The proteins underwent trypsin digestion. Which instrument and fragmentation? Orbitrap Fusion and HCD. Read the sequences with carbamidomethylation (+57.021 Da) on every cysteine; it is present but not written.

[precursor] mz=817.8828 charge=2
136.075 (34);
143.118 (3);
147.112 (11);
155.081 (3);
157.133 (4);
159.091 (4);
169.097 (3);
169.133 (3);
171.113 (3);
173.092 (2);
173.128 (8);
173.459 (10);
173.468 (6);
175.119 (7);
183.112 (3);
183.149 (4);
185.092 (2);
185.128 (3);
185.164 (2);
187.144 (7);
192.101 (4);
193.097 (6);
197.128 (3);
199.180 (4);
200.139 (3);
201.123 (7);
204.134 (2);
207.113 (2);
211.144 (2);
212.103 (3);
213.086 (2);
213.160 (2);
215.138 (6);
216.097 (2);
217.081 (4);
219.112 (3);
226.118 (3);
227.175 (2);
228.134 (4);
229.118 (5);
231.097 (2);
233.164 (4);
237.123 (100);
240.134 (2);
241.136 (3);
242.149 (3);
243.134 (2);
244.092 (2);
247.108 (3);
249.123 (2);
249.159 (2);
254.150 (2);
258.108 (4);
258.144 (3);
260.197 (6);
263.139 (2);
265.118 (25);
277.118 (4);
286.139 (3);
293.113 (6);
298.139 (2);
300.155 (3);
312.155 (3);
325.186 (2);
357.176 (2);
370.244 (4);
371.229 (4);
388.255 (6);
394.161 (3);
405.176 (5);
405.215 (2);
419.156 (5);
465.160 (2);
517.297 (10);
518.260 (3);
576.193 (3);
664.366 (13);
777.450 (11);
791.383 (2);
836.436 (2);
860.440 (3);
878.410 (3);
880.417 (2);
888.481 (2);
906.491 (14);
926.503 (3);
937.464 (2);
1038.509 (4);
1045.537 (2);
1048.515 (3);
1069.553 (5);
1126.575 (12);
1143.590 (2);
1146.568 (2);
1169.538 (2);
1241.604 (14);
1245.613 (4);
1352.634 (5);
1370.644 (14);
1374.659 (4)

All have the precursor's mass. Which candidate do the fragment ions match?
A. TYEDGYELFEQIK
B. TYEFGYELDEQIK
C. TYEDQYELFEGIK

Answer: A

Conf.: near certain, 99%
Peak annotations: y1 (147.11), y2 (260.20), y3 (388.26), y4 (517.30), y5 (664.37), y6 (777.45), y7 (906.49), y8 (1069.55), y9 (1126.58), y10 (1241.60), y11 (1370.64), b2 (265.12), b3 (394.16), y3-H2O (370.24), y3-NH3 (371.23), y7-H2O (888.48), y11-H2O (1352.63), b2-H2O (247.11), a2 (237.12), internal EL-CO (215.14), internal QI (242.15), internal EL (243.13), internal FE-CO (249.12), internal EQ (258.11), internal FE (277.12), internal YE (293.11), internal FEQ (405.18), internal YEDG (465.16), internal LFEQ (518.26), imm. Y (136.08)